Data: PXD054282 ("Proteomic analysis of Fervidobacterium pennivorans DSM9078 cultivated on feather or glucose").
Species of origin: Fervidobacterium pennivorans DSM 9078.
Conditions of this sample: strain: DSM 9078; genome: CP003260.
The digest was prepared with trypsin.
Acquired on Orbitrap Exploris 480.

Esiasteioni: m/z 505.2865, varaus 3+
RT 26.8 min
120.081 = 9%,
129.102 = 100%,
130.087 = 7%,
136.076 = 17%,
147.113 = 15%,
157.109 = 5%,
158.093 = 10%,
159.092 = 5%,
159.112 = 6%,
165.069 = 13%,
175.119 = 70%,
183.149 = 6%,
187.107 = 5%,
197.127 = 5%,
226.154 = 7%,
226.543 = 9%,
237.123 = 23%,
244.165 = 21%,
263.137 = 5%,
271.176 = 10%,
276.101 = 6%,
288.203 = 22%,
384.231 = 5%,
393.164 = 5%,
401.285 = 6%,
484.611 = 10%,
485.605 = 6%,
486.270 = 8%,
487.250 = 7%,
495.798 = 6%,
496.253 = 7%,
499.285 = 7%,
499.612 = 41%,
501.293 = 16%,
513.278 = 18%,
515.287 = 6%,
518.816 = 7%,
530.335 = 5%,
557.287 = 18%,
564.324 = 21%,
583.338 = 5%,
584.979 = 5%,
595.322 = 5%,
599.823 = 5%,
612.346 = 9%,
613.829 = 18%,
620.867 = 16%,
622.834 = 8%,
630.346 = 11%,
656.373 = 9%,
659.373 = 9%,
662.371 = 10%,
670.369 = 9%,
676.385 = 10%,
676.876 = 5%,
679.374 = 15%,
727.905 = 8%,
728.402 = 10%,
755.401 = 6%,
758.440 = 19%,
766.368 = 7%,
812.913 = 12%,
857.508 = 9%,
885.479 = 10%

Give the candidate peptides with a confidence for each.
RINEVSREELIR - secure, 99%

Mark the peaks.
157.109 -> y1-H2O | 158.093 -> y1-NH3 | 175.119 -> y1 | 271.176 -> y2-NH3 | 288.203 -> y2 | 384.231 -> b3 | 401.285 -> y3 | 496.253 -> b4-NH3 | 499.285 -> p-H2O(3+) | 499.612 -> p-NH3(3+) | 501.293 -> y8(2+) | 513.278 -> b4 | 530.335 -> y4 | 557.287 -> b9(2+) | 595.322 -> b5-NH3 | 612.346 -> b5 | 613.829 -> b10(2+) | 622.834 -> y10(2+) | 659.373 -> y5 | 670.369 -> b11(2+) | 679.374 -> y11(2+) | 885.479 -> y7-NH3

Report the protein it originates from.
Monosaccharide ABC transporter ATP-binding protein, CUT2 family (Ferpe_0156, H9U9W6), residues 222 to 233.

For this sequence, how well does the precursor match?
Expected m/z 505.2864; deviation +0.3 ppm.

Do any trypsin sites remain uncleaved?
2, C-terminal to R1 and R7.